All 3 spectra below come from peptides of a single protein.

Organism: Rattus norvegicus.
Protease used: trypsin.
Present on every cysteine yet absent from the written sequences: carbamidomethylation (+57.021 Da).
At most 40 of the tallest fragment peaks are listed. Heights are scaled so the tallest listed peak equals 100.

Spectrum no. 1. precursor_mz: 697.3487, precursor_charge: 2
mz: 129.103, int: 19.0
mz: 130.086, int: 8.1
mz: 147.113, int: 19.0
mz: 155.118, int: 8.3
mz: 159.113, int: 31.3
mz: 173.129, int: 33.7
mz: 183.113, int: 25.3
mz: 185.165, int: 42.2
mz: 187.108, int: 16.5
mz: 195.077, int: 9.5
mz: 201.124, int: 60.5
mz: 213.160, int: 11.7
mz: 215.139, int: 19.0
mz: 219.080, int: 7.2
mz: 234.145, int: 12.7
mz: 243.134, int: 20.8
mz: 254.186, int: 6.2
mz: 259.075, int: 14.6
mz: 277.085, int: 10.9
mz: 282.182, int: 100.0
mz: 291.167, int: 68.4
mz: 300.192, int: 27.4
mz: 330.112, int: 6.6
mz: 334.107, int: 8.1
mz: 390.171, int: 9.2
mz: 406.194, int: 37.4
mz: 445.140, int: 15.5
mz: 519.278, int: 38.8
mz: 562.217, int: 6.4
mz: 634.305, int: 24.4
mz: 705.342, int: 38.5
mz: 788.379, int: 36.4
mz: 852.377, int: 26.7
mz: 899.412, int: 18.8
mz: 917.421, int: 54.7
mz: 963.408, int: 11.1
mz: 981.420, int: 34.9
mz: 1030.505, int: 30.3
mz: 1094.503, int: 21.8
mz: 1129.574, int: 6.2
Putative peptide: LSVIEM[Oxidation]ADLDGSK - 99%
Fragment assignments: {"147.113": "y1", "234.145": "y2", "291.167": "y3", "406.194": "y4", "519.278": "y5", "634.305": "y6", "705.342": "y7", "852.377": "y8", "981.420": "y9", "1094.503": "y10", "201.124": "b2", "300.192": "b3", "129.103": "y1-H2O", "130.086": "y1-NH3", "788.379": "y8-CH4SO", "917.421": "y9-CH4SO", "963.408": "y9-H2O", "1030.505": "y10-CH4SO", "1129.574": "y11-CH4SO", "183.113": "b2-H2O", "282.182": "b3-H2O", "173.129": "a2", "159.113": "internal-SV-CO", "185.165": "internal-VI-CO", "187.108": "internal-SV", "213.160": "internal-VI", "215.139": "internal-IE-CO", "219.080": "internal-M[Oxidation]A", "243.134": "internal-IE", "259.075": "internal-EM[Oxidation]-H2O", "277.085": "internal-EM[Oxidation]", "334.107": "internal-M[Oxidation]AD", "390.171": "internal-IEM[Oxidation]"}

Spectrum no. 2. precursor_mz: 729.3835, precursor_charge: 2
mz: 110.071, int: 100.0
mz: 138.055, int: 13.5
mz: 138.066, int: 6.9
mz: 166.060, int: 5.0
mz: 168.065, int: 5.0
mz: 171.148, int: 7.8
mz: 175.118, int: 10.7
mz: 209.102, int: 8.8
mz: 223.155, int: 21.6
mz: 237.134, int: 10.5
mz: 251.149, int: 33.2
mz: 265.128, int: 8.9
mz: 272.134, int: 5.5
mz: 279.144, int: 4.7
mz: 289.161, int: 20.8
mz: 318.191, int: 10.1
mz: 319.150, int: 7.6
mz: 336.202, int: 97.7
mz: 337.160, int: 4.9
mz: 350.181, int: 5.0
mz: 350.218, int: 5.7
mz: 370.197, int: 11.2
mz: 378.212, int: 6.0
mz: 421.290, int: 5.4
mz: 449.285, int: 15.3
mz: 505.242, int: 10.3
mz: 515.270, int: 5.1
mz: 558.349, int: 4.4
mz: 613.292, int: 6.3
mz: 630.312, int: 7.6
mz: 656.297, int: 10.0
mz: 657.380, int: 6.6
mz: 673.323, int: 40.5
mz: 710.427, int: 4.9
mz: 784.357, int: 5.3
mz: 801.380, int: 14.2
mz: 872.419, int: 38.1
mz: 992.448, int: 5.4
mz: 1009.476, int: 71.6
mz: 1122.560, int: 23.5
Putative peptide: VVHLHAQPGTENR - 99%
Fragment assignments: {"175.118": "y1", "289.161": "y2", "673.323": "y6", "801.380": "y7", "872.419": "y8", "1009.476": "y9", "505.242": "y9^2", "1122.560": "y10", "630.312": "y11^2", "336.202": "b3", "449.285": "b4", "657.380": "b6", "272.134": "y2-NH3", "656.297": "y6-NH3", "784.357": "y7-NH3", "992.448": "y9-NH3", "318.191": "b3-H2O", "171.148": "a2", "421.290": "a4", "209.102": "internal-HA", "223.155": "internal-HL-CO", "237.134": "internal-VH", "251.149": "internal-HL", "337.160": "internal-HAQ", "350.218": "internal-VHL", "110.071": "imm. H"}

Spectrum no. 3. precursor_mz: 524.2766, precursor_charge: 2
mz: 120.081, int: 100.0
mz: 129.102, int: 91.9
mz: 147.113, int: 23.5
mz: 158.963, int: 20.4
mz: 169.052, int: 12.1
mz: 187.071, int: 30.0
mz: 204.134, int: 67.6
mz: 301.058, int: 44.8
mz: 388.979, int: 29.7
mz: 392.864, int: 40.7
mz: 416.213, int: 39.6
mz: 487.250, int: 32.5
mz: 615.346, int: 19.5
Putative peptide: EGFVKAPDGK - 99%
Fragment assignments: {"147.113": "y1", "204.134": "y2", "416.213": "y4", "487.250": "y5", "615.346": "y6", "187.071": "b2", "129.102": "y1-H2O", "120.081": "imm. F"}

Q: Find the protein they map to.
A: Pro-epidermal growth factor (Egf, P07522).

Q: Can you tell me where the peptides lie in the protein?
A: VVHLHAQPGTENR (298-310), LSVIEMADLDGSK (665-677), EGFVKAPDGK (771-780).

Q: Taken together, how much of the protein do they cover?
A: They account for 36 of the protein's 1133 residues (3%).